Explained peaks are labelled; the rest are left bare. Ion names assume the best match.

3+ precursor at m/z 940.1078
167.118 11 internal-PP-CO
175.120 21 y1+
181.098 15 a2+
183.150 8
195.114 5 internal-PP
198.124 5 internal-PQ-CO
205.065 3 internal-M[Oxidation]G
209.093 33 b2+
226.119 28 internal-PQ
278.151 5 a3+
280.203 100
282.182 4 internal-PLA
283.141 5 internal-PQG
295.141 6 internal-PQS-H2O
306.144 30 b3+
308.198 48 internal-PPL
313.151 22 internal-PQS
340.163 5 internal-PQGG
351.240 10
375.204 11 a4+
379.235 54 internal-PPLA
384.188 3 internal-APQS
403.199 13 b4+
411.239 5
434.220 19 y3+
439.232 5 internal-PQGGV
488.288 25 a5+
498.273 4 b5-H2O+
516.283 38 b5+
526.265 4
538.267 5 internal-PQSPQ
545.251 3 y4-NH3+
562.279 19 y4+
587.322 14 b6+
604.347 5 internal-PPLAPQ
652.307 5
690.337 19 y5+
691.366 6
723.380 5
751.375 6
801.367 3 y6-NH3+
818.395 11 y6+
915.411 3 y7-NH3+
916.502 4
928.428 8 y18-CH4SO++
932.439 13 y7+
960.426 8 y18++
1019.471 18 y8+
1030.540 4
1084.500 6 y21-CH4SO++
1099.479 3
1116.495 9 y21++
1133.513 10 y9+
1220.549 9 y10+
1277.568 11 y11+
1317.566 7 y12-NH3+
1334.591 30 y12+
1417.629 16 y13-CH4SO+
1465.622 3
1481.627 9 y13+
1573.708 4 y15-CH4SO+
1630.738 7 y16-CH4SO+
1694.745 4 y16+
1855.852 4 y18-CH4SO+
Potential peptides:
1) [Gln->pyro-Glu]-QPPPLAPQSPQGGVM[Oxidation]GGSNSNQQQQMR - 99%
Mods: cyclisation to pyroglutamate on the N-terminus and oxidation on M15
Formula: C115H184N38O41S2
Monoisotopic mass: 2817.2923 Da
Intensity explained: 80%
Source protein: Transcriptional coactivator YAP1 (YAP1, P46937)
Location: 281-307
Residues the ladder does not order: Q1-P2, P7-S9, P10-Q11, G12-V14, Q25-M26

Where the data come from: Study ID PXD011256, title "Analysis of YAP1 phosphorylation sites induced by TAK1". The sample under study is from Homo sapiens. The sample: strain: HEK293T; material: cells; genotype: Flag-YAP with HA-TAK1 overexpression; extract: anti-Flag immunoprecipitate (YAP). Digestion was done with trypsin. Mass spectrometer: LTQ Orbitrap Elite. Fragmentation method: HCD.